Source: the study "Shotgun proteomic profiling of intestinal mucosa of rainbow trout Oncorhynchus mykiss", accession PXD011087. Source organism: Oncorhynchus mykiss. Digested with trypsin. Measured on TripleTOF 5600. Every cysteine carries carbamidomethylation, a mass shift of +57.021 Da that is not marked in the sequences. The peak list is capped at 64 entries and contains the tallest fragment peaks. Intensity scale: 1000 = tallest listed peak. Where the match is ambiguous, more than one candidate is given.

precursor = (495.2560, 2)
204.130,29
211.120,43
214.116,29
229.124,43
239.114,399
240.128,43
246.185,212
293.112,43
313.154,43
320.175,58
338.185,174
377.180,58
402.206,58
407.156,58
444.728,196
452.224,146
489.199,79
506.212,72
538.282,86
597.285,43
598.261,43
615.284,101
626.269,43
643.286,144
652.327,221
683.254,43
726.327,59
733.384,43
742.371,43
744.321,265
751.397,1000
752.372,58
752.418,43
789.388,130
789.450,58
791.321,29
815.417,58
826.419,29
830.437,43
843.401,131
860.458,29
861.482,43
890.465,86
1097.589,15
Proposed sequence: THVNYEVK
Probability: 0.99
Mods: none
Molecular formula: C44H68N12O14
Calculated mass: 988.4978 Da
Error: -0.4 ppm
Cleavages seen: 7 of 7
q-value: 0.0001
Order not fixed by the main ion series: none
Peak assignments:
246.185 → y2
538.282 → y4
652.327 → y5
751.397 → y6
444.728 → y7 2+
239.114 → b2
338.185 → b3
452.224 → b4
615.284 → b5
744.321 → b6
843.401 → b7
733.384 → y6-H2O
320.175 → b3-H2O
597.285 → b5-H2O
598.261 → b5-NH3
726.327 → b6-H2O
211.120 → a2
293.112 → int YE
377.180 → int VNY
407.156 → int NYE